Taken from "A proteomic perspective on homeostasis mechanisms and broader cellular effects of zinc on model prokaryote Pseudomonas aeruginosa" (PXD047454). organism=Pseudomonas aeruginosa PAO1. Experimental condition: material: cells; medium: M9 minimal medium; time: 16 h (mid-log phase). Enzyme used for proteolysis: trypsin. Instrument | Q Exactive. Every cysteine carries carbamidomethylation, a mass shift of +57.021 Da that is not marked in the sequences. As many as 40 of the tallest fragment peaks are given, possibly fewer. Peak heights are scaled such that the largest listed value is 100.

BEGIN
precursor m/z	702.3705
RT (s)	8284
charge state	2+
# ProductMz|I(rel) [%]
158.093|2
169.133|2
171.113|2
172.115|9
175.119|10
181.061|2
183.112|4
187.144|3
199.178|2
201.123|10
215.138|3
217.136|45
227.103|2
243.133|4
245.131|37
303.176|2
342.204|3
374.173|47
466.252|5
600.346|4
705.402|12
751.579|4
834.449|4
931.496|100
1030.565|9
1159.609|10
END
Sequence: MLEVPEGFVVQR [firm]
Modified residues: none | Precursor error: -1.0 ppm | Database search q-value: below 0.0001 | Protein: 2-oxoglutarate dehydrogenase E1 component (sucA, Q9I3D3) | Location: 569-580 | Order not shown by the fragments: M1-L2, G7-V10
Peaks accounted for: 931.496: y8 | 374.173: b3 | 217.136: a2 | 245.131: b2 | 705.402: y6 | 175.119: y1 | 1159.609: y10 | 1030.565: y9 | 466.252: y8++ | 243.133: internal-LE | 834.449: y7 | 215.138: internal-LE-CO | 342.204: internal-LEV | 158.093: y1-NH3 | 303.176: y2 | 227.103: internal-PE